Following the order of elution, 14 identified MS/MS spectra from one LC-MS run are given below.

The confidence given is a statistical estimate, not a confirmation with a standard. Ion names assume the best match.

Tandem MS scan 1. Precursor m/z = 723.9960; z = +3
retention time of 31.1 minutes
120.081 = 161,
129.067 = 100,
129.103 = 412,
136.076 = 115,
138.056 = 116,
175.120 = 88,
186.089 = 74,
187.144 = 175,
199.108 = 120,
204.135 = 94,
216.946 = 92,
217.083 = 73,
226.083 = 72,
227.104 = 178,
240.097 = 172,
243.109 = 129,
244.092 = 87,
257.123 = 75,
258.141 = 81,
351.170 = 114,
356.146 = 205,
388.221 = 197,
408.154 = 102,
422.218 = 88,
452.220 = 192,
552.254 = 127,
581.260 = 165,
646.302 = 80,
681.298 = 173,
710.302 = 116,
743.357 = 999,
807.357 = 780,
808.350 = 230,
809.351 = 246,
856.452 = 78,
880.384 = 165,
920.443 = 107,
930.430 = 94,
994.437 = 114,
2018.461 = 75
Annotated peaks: y7-CH4SO = 743.36; y7 = 807.36; y1-H2O = 129.10; b6 = 809.35; internal-PEE = 356.15; y4-CH4SO = 388.22; y4 = 452.22; b5 = 681.30; y5 = 581.26; b7 = 880.38; Imm-F = 120.08; b4 = 552.25; y6 = 710.30; b8 = 994.44; y3 = 351.17; y8 = 920.44; y2 = 204.14; b8-CH4SO = 930.43; y6-CH4SO = 646.30
Sequence: KM(ox)FEEQANQQIPEETM(ox)GK
Confidence: very strong
Calculated mass: 2168.9718 Da
Order taken from the database: K1-E4, G17-K18

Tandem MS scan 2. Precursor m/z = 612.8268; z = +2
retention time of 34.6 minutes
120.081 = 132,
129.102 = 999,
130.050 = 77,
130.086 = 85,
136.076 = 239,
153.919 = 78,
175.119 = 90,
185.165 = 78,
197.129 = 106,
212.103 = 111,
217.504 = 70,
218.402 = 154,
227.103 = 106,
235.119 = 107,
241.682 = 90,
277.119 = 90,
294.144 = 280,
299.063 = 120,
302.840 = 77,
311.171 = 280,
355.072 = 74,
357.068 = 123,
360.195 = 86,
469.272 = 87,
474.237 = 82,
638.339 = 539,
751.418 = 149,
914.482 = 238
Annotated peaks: y6 = 638.34; b3-NH3 = 294.14; b3 = 311.17; Imm-Y = 136.08; y8 = 914.48; y7 = 751.42; b2 = 212.10; internal-PH = 235.12; internal-PV = 197.13; y1 = 175.12; b4 = 474.24
Sequence: NPVYIPHTAGR
Confidence: very strong
Calculated mass: 1223.6411 Da
Order taken from the database: N1-P2, P6-G10

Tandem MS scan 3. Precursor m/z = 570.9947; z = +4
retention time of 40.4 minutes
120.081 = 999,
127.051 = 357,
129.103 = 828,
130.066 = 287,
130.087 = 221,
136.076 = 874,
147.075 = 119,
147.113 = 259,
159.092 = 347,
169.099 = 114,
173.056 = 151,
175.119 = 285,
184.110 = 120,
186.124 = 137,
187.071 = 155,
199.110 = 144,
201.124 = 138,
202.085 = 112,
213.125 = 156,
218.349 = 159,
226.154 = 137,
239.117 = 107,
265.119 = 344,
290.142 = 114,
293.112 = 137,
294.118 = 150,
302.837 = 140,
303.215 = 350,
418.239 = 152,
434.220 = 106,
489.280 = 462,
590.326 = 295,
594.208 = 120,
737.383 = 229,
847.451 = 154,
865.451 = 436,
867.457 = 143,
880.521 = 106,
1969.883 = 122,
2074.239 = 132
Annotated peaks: Imm-F = 120.08; y1-H2O = 129.10; y4 = 489.28; y8 = 865.45; y2 = 303.22; Imm-W = 159.09; y5 = 590.33; y1 = 147.11; y1-NH3 = 130.09; internal-GE = 187.07; y8-H2O = 847.45; y3 = 418.24; b2 = 173.06
Sequence: GDNGEM(ox)QDETHWGAFTADRK
Confidence: strong
Calculated mass: 2279.9502 Da
Order taken from the database: G1-D2, N3-W12, G13-F15

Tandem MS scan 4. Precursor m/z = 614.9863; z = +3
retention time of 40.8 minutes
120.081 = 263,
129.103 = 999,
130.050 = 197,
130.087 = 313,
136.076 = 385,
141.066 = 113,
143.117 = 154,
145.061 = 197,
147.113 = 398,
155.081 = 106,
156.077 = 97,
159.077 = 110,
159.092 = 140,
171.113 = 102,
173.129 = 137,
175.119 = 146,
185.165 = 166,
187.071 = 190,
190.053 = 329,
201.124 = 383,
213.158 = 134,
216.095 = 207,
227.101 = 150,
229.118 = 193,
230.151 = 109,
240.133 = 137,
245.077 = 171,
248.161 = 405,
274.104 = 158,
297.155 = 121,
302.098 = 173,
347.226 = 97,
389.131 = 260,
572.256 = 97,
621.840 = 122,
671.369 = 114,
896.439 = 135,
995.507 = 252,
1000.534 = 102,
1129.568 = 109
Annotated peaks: y1-H2O = 129.10; y2 = 248.16; y1 = 147.11; y1-NH3 = 130.09; b4 = 389.13; b2 = 145.06; internal-GED = 302.10; b3 = 274.10; internal-PAA = 240.13; y11^2+ = 621.84; y12^2+ = 671.37; y2-H2O = 230.15; y9 = 1000.53; y3 = 347.23
Sequence: SGEDIVIEERPAAEVTK
Confidence: very strong
Calculated mass: 1841.9371 Da
Order taken from the database: S1-G2, I7-E8, E9-E14

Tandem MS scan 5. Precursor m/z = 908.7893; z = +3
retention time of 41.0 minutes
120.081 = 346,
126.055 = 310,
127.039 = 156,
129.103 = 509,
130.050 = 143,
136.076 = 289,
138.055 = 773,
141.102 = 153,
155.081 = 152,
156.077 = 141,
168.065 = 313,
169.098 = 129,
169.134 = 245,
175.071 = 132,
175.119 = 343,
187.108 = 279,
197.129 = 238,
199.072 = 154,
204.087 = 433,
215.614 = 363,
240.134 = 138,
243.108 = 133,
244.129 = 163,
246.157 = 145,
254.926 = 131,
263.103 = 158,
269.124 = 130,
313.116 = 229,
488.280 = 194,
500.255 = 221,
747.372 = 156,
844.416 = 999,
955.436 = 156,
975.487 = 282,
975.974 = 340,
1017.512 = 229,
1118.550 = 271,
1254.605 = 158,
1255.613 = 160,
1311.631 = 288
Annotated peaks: y8 = 844.42; y1 = 175.12; y13 = 1311.63; b11 = 1118.55; b10 = 1017.51; b5 = 500.26; y4 = 488.28; y12 iso1 = 1255.61; y12 = 1254.61; y9-NH3 = 955.44; y7 = 747.37; y2 = 246.16
Sequence: AQRGSPPPPETPVVGPGQQPGSDIEAR
Confidence: strong
Calculated mass: 2723.3627 Da
Order taken from the database: A1-S5, P6-E10, P12-V14, P16-Q19, G21-D23, I24-E25

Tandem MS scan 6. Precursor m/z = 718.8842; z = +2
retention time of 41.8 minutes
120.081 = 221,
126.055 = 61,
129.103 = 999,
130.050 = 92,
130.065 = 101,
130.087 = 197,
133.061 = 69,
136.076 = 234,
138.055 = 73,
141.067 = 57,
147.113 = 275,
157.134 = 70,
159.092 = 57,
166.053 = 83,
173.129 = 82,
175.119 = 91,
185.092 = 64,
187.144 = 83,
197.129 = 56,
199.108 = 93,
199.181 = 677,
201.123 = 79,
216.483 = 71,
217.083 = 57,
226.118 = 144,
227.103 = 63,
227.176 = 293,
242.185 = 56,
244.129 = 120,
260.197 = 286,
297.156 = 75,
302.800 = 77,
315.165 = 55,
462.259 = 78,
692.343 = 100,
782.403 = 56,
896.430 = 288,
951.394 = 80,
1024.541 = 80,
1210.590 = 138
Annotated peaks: y1-H2O = 129.10; a2 = 199.18; b2 = 227.18; y8 = 896.43; y2 = 260.20; y1 = 147.11; Imm-F = 120.08; y1-NH3 = 130.09; y11 = 1210.59; internal-DK = 244.13; y6 = 692.34; y9 = 1024.54; y4 = 462.26; internal-ES = 217.08; y2-H2O = 242.19; internal-ADK = 315.17
Sequence: LIADKGFTESDLK
Confidence: very strong
Calculated mass: 1435.7559 Da
Order taken from the database: A3-D4, G6-F7, T8-E9, S10-D11

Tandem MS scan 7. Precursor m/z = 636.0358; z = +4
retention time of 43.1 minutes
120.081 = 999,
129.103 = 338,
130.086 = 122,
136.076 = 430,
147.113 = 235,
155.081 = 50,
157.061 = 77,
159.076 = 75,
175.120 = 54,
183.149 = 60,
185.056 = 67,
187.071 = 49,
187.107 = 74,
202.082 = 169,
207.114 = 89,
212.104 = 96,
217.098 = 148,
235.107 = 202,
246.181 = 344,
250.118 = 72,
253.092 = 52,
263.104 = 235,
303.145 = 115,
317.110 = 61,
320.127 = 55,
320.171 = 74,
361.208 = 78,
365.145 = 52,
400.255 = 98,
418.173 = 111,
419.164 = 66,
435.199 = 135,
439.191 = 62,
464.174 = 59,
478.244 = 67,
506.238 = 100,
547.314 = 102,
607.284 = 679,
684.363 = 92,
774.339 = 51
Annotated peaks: Imm-F = 120.08; Imm-Y = 136.08; y2 = 246.18; y1-H2O = 129.10; y1 = 147.11; b2 = 263.10; a2 = 235.11; internal-SN = 202.08; y1-NH3 = 130.09; y5 = 547.31; y6 = 684.36; y3 = 361.21; internal-AS = 159.08; internal-SV = 187.11; internal-DHSV = 439.19; internal-DSN = 317.11; b4 = 464.17; internal-DH = 253.09; internal-SNY = 365.15
Sequence: FDSNYASAVEDHYKDDHSVDVK
Confidence: strong
Calculated mass: 2540.1092 Da
Order taken from the database: F1-D2, S3-N4, Y5-D16, S18-V19

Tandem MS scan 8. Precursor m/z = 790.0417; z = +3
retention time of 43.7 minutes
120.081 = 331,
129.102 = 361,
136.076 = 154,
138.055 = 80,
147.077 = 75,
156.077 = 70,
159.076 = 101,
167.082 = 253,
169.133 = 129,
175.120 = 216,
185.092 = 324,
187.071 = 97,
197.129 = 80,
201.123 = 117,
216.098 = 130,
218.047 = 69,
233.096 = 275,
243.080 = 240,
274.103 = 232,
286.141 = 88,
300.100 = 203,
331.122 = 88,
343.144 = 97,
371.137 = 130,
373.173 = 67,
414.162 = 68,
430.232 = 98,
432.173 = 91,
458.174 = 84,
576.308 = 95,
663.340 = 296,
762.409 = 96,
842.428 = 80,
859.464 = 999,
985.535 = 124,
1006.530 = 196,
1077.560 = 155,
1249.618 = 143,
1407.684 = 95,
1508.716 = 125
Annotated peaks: y8 = 859.46; Imm-F = 120.08; y6 = 663.34; a2 = 233.10; b2-H2O = 243.08; internal-SGE = 274.10; y1 = 175.12; b3-H2O = 300.10; y9 = 1006.53; y10 = 1077.56; y12 = 1249.62; internal-GAS = 216.10; b4-H2O = 371.14; internal-PV-CO = 169.13; y15 = 1508.72; internal-VT = 201.12; internal-AS = 159.08; y8^2+ = 430.23; internal-GE = 187.07; y7 = 762.41; y14 = 1407.68; y5 = 576.31; internal-GTGD = 331.12; internal-GEV = 286.14; b5-H2O = 458.17; internal-PV = 197.13; y8-NH3 = 842.43; internal-SGEV = 373.17
Sequence: EMGASGEVVTGTGDAFPVSGESKR
Confidence: strong
Calculated mass: 2367.1013 Da
Order taken from the database: E1-V9, G11-T12, G13-D14, G20-K23

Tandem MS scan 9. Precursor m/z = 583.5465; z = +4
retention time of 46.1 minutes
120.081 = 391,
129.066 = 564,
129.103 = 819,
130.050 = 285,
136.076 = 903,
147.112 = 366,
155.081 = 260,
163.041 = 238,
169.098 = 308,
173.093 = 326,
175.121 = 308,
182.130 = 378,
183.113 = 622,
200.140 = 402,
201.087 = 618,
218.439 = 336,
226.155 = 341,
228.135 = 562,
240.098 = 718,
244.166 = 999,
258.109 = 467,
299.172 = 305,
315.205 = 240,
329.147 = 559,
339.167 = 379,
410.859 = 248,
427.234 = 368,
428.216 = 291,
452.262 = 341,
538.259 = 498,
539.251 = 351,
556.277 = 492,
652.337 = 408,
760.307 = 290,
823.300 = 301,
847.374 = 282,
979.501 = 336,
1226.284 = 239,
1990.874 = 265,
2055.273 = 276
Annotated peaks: y2 = 244.17; y1-H2O = 129.10; b2 = 228.14; internal-AEQ = 329.15; b5-H2O = 538.26; b5 = 556.28; y6 = 652.34; a2 = 200.14; internal-VQQA = 427.23; y1 = 147.11; b5-NH3 = 539.25; y2-H2O = 226.16; y4 = 452.26; y9 = 979.50; b3 = 299.17; b4 = 428.22; y3 = 315.21
Sequence: QVAEQLAEQVQQAQQAEHAPK
Confidence: very strong
Calculated mass: 2330.1615 Da
Order taken from the database: Q1-V2, L6-Q12, A13-Q15, A16-E17

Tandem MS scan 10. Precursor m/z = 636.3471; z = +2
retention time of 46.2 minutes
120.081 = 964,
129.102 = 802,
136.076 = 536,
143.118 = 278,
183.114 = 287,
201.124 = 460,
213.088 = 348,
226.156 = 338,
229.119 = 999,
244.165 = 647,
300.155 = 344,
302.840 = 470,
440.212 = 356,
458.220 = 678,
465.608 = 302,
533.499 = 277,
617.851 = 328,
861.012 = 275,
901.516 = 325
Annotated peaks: b2 = 229.12; y1-H2O = 129.10; b5 = 458.22; y2 = 244.17; a2 = 201.12; b5-H2O = 440.21; b3 = 300.16; y2-H2O = 226.16; y9 = 901.52
Sequence: LDAASAASLDIPK
Confidence: strong
Calculated mass: 1270.6769 Da
Order taken from the database: L1-D2, A6-I11, P12-K13

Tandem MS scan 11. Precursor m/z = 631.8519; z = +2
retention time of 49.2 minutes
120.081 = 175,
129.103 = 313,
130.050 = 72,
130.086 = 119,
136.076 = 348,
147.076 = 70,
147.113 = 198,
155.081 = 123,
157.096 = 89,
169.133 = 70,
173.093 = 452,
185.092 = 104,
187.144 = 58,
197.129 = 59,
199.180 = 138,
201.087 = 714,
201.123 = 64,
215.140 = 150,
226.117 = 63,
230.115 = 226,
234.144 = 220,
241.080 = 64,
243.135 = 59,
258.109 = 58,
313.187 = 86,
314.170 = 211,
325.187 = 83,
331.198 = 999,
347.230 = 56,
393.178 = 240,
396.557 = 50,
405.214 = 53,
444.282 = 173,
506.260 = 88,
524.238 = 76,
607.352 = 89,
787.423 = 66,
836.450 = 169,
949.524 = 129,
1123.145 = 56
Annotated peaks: y3 = 331.20; b2 = 201.09; a2 = 173.09; Imm-Y = 136.08; y1-H2O = 129.10; internal-TQY = 393.18; internal-TQ = 230.12; y2 = 234.14; b3 = 314.17; y1 = 147.11; y4 = 444.28; y7 = 836.45; internal-LT = 215.14; y1-NH3 = 130.09; internal-PS = 185.09; internal-PS-CO = 157.10; y5 = 607.35; internal-LTQY = 506.26; y3-H2O = 313.19; internal-LT-H2O = 197.13; internal-EI = 243.14; internal-LT-CO = 187.14; internal-QYL = 405.21
Sequence: AEILTQYLPSK
Confidence: very strong
Calculated mass: 1261.6918 Da
Order taken from the database: A1-E2, T5-Q6

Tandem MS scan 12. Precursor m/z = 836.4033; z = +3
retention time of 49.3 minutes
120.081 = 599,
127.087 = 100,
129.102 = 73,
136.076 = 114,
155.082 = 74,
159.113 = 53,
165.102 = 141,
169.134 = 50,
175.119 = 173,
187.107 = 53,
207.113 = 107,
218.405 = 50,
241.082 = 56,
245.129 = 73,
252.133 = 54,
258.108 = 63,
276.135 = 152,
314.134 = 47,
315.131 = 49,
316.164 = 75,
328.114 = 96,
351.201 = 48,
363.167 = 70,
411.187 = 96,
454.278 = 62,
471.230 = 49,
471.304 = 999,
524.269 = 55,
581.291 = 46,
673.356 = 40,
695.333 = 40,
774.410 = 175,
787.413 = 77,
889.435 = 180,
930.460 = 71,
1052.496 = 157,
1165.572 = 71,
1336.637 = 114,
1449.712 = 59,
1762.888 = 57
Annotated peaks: y4 = 471.30; Imm-F = 120.08; y8 = 889.44; y7 = 774.41; y1 = 175.12; y9 = 1052.50; internal-FQ = 276.14; Imm-Y = 136.08; y12 = 1336.64; internal-GP-CO = 127.09; internal-PPSE = 411.19; b3-H2O = 316.16; internal-GP = 155.08; y17^2+ = 930.46; y10 = 1165.57; internal-SFQ = 363.17; internal-QE = 258.11; y4-NH3 = 454.28; y13 = 1449.71; y16 = 1762.89; internal-PPSEI = 524.27; internal-GPP = 252.13; b2 = 187.11; a2 = 159.11; internal-QEG = 315.13; internal-PSE = 314.13; internal-PPSEIG = 581.29; y6 = 673.36
Sequence: VSFQEGPPSEIGNLYDTSDPAKR
Confidence: very strong
Calculated mass: 2506.1976 Da
Order taken from the database: V1-S2, F3-G6, P8-E10, G12-N13, S18-D19, P20-K22

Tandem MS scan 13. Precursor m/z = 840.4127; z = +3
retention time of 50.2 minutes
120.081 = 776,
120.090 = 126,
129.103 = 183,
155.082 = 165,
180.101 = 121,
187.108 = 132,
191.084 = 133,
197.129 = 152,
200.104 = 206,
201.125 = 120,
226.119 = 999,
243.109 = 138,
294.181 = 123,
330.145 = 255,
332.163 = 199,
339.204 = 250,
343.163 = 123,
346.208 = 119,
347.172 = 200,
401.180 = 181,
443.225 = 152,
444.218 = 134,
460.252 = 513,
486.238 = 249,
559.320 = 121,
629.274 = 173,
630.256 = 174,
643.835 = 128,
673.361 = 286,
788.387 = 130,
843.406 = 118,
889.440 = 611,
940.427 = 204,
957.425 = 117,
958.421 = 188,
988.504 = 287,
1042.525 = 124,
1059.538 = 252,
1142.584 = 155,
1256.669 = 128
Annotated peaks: internal-PQ = 226.12; Imm-F = 120.08; y8 = 889.44; y4 = 460.25; y9 = 988.50; y6 = 673.36; b3-NH3 = 330.15; y10 = 1059.54; internal-PQL = 339.20; y9-NH3^2+ = 486.24; b2 = 200.10; b3 = 347.17; internal-LM(ox)A = 332.16; b9-NH3 = 958.42; y1-H2O = 129.10; b4-NH3 = 401.18; b6-NH3 = 630.26; b6-H2O = 629.27; y11-CH4SO = 1142.58; y4-NH3 = 443.23; internal-NQ = 243.11; y7 = 788.39; y10-NH3 = 1042.53; internal-NDL = 343.16; y5 = 559.32; y2-NH3 = 201.13; y3 = 346.21; b8-H2O = 843.41
Sequence: QAFANDLTNPQLM(ox)AVTDNVNQAK
Confidence: strong
Calculated mass: 2518.2122 Da
Order taken from the database: Q1-A2, A4-M13, Q21-K23

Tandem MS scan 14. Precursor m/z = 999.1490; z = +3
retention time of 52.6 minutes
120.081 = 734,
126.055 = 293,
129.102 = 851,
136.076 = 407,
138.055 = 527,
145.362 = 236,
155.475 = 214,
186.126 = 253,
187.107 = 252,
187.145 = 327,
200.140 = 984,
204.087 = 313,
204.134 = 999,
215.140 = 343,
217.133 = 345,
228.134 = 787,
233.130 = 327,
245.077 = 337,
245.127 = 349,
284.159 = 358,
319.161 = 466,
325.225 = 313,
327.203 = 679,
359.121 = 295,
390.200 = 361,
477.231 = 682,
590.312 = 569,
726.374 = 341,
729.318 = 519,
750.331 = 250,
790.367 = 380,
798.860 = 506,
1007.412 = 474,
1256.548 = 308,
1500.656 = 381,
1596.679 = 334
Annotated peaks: y2 = 204.13; a2 = 200.14; y1-H2O = 129.10; b2 = 228.13; Imm-F = 120.08; y5 = 477.23; b3 = 327.20; y6 = 590.31; y16^2+ = 798.86; y3 = 319.16; Imm-Y = 136.08; y4 = 390.20; internal-VSP = 284.16; internal-PF = 245.13; internal-PF-CO = 217.13; internal-PVK = 325.23; y2-NH3 = 187.11; y15^2+ = 750.33
Sequence: NLVSPVKNAESPYPPFGGASDYDLSADGK
Confidence: strong
Calculated mass: 2994.4247 Da
Order taken from the database: N1-L2, S4-Y13, P15-D23, G28-K29

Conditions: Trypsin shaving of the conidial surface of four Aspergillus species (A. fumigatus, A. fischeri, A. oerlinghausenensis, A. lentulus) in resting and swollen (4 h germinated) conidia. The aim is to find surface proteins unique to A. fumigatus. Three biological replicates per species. Conditions of this sample: material: conidial surface peptides (trypsin shaving); medium: potato dextrose agar. Peptides were produced with trypsin as the protease. Acquired on Q Exactive HF.